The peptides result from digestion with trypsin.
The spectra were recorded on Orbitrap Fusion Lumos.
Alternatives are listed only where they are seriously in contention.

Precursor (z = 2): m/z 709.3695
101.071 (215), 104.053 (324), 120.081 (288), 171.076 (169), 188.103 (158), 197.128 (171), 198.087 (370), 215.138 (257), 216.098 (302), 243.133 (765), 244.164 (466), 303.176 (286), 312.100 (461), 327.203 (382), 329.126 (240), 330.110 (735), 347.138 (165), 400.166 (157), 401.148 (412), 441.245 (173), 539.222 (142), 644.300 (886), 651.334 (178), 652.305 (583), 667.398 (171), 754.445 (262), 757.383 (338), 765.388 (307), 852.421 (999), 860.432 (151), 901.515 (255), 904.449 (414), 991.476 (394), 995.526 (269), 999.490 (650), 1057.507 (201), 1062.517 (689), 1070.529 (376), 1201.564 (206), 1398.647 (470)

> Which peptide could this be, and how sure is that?
LEIASFLPEDAGR
Confidence: near certain
Other contenders: none in contention

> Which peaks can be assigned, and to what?
  644.300 y_6
  243.133 b_2
  1062.517 y_10
  904.449 y_8
  991.476 y_9
  757.383 y_7
  120.081 immonium F
  303.176 y_3
  215.138 a_2

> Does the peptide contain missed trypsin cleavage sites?
Missed cleavages: none.

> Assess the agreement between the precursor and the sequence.
Error -0.3 ppm vs. calculated m/z 709.3697.

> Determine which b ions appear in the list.
b2.

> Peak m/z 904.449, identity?
m/z 904.449 represents y_8, namely the last 8 residues (FLPEDAGR), charge 1+.